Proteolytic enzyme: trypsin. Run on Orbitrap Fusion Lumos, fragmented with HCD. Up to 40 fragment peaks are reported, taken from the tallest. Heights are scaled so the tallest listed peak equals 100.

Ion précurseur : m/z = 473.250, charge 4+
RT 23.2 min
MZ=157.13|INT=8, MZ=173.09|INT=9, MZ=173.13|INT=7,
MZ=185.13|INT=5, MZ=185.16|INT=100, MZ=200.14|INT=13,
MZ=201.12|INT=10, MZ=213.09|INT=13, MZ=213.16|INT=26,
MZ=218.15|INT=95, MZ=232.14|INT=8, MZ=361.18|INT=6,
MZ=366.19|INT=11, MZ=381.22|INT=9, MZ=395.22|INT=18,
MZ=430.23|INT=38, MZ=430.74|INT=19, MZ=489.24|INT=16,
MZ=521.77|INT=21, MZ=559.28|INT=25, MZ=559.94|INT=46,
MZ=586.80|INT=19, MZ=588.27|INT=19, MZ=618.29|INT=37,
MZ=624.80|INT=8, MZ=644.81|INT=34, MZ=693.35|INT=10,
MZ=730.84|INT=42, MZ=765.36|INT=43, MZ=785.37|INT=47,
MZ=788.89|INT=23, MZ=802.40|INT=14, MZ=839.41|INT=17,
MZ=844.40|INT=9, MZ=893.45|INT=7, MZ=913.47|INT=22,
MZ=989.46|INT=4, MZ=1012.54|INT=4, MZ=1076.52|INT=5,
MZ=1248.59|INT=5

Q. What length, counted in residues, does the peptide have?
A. 17 residues long.

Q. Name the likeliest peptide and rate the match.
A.
- IVTATREPEKFGMPDAK, probability 99%

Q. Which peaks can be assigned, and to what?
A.
internal TA	173.09
a_2	185.16
y_2-H2O	200.14
y_2-NH3	201.12
internal PD	213.09
b_2	213.16
y_2	218.15
y_4	430.23
internal PEKFG	559.28
y_15^3+	559.94
y_6	618.29
y_11^2+	624.80
y_7	765.36
y_14^2+	788.89
y_15^2+	839.41
y_8	893.45
y_11	1248.59

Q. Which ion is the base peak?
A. The peak at m/z 185.16 is assigned to a_2, which represents the first 2 residues (IV), charge 1+, minus CO.

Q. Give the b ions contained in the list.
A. b2.

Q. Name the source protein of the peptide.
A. AAA_3 ATPase associated with various cellular activities (MSMEI_3066, I7FDE1), residues 270 to 286; number of other genes with the same peptide: 1.